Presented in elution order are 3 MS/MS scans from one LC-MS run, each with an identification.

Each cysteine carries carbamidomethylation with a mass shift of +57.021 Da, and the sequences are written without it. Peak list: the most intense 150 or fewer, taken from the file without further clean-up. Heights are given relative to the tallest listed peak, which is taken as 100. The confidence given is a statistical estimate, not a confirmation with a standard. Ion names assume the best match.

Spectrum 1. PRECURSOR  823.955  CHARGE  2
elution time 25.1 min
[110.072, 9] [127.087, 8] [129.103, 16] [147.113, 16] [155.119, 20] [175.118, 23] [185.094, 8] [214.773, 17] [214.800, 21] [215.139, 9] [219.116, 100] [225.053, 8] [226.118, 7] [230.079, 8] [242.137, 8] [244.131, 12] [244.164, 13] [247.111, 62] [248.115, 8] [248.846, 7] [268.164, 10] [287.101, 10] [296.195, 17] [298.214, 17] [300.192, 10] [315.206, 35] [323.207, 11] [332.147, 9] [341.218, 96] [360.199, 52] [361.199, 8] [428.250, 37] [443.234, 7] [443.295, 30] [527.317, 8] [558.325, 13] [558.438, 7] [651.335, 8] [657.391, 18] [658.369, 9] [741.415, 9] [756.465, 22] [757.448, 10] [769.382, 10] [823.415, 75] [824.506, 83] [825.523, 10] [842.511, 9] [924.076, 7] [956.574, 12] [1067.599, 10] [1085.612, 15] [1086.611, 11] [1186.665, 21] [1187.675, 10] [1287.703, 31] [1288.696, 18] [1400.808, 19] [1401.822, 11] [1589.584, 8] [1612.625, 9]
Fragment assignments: 147.113 = y1 +K, 315.206 = y3 +PA, 443.295 = y4 +K, 558.325 = y5 +D, 657.391 = y6 +V, 756.465 = y7 +V, 956.574 = y9 +TV, 1085.612 = y10 +E, 1186.665 = y11 +T, 1287.703 = y12 +T, 1400.808 = y13 +L, 247.111 = b2 +M(+15.99)V, 360.199 = b3 +L, 129.103 = y1-H2O, 1067.599 = y10-H2O, 296.195 = b3-CH4SO, 443.234 = b4-H2O, 219.116 = a2, 215.139 = internal-LT, 298.214 = internal-VVV, 300.192 = internal-TVV, 332.147 = internal-TTE, 248.115 = b2+i, 361.199 = b3+i, 1086.611 = y10+i, 1187.675 = y11+i, 1288.696 = y12+i, 1401.822 = y13+i
Interpretation: M(+15.99)VLTTETVVVDKPAK
Confidence in the match: high

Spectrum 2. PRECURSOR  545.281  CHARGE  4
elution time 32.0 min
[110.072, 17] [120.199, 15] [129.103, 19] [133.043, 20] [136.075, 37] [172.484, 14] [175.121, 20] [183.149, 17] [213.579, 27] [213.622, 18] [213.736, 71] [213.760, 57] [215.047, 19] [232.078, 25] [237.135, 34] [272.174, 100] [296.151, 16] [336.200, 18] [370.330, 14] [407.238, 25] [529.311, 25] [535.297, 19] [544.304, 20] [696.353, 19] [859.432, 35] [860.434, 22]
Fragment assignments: 175.121 = y1 +R, 272.174 = y2 +P, 237.135 = b2 +HV, 336.200 = b3 +V, 407.238 = b4 +A, 535.297 = b5 +Q, 110.072 = H immonium
Interpretation: HVVAQANSPIDADGRFVEPR
Confidence in the match: fairly high

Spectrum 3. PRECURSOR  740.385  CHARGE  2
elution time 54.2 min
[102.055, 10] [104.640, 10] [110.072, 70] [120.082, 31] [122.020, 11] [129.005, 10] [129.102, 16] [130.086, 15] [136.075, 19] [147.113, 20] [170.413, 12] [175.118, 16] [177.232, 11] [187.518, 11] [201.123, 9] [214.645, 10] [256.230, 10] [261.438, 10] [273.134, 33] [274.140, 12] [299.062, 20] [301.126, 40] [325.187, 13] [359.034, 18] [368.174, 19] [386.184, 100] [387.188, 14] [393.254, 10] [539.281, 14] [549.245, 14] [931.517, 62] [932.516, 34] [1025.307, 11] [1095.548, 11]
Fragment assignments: 147.113 = y1 +K, 393.254 = y3 +FV, 931.517 = y9, 386.184 = b3 +TFH, 549.245 = b4 +Y, 129.102 = y1-H2O, 130.086 = y1-NH3, 539.281 = y10-NH3²⁺, 368.174 = b3-H2O, 325.187 = internal-PGGL, 110.072 = H immonium, 120.082 = F immonium, 136.075 = Y immonium, 387.188 = b3+i, 932.516 = y9+i
Interpretation: TFHYPGGLVDFVK
Confidence in the match: fairly high

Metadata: The material is from Mycobacterium tuberculosis. Proteogenomic and multi-omics characterisation of Mycobacterium tuberculosis strain RUS_B0, a representative of the Beijing B0/W148 cluster, compared with reference strain H37Rv. Label-free proteomics of cultured cells was combined with genome and RNA-seq data to find expression differences, correct gene start sites and identify new genes; the H37Rv proteome came from a separate dataset. Experimental condition: material: cells; medium: Middlebrook 7H9 with OADC; extract: whole-cell lysate, in-gel trypsin digest. The proteins underwent trypsin digestion. Spectra from Q Exactive.